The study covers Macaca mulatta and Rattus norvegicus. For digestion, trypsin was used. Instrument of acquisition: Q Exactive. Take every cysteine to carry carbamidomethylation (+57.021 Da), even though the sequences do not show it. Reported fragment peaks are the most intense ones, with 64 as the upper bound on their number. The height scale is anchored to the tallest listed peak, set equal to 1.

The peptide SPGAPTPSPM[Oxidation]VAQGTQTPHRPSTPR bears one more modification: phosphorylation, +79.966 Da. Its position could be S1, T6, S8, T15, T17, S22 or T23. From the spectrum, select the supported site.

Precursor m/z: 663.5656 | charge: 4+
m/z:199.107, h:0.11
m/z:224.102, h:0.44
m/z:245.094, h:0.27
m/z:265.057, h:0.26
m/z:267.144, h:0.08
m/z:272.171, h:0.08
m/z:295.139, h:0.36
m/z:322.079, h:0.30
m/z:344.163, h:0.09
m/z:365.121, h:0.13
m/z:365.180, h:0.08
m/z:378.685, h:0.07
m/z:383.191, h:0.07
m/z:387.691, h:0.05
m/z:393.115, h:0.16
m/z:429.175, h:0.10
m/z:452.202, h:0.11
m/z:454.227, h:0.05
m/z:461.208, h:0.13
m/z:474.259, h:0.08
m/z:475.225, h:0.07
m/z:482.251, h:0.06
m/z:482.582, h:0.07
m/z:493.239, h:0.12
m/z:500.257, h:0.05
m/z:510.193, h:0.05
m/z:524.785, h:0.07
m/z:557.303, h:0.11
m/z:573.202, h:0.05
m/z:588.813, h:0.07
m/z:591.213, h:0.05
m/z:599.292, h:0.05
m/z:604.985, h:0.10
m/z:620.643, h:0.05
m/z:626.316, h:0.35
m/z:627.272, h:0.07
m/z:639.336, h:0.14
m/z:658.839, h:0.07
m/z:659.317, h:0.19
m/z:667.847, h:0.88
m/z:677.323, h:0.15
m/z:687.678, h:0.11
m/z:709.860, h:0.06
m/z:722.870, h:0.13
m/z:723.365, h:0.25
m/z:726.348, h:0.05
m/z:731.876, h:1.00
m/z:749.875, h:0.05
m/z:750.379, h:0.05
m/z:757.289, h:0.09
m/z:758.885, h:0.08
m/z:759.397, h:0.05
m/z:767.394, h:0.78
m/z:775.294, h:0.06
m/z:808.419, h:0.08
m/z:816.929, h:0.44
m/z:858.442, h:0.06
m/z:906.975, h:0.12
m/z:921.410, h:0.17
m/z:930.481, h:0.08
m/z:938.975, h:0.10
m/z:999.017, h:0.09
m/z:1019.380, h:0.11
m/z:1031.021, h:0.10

Judged by b2 at 265.057, b3 at 322.079 and b4 at 393.115, the fit is to S1 and not to T6. Modification at S1 explains b2 at 265.057, b3 at 322.079 and b4 at 393.115; modification at S8 does not. y12^2+ at 667.847, y13^2+ at 731.876 and y14^2+ at 767.394 will fit S1 but will not fit T15. The modification is placed on S1, which gives S[Phospho]PGAPTPSPM[Oxidation]VAQGTQTPHRPSTPR.

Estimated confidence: very strong, 98%
Fragment assignments:
m/z 731.88: y13^2+
m/z 667.85: y12^2+
m/z 767.39: y14^2+
m/z 224.10: b3-98
m/z 816.93: y15^2+
m/z 295.14: b4-98
m/z 626.32: y17^3+
m/z 322.08: b3
m/z 245.09: int. PM[Oxidation]
m/z 265.06: b2
m/z 723.37: y13-17^2+
m/z 921.41: b10-98
m/z 393.12: b4
m/z 677.32: b8-98
m/z 639.34: y11^2+
m/z 365.12: a4
m/z 722.87: y13-18^2+
m/z 906.98: y17-64^2+
m/z 493.24: b6-98
m/z 199.11: int. PT
m/z 1019.38: b10
m/z 557.30: y5
m/z 687.68: y19^3+
m/z 1031.02: y19^2+
m/z 938.98: y17^2+
m/z 429.18: int. PSPM[Oxidation]
m/z 344.16: int. PM[Oxidation]V
m/z 999.02: y19-64^2+
m/z 757.29: b8-18
m/z 808.42: y15-17^2+
m/z 474.26: y8^2+
m/z 758.89: y14-17^2+
m/z 930.48: y8-17
m/z 272.17: y2
m/z 383.19: int. PTPS
m/z 588.81: y10^2+
m/z 658.84: y12-18^2+
m/z 524.79: y9^2+
m/z 775.29: b8
m/z 591.21: b6
m/z 573.20: b6-18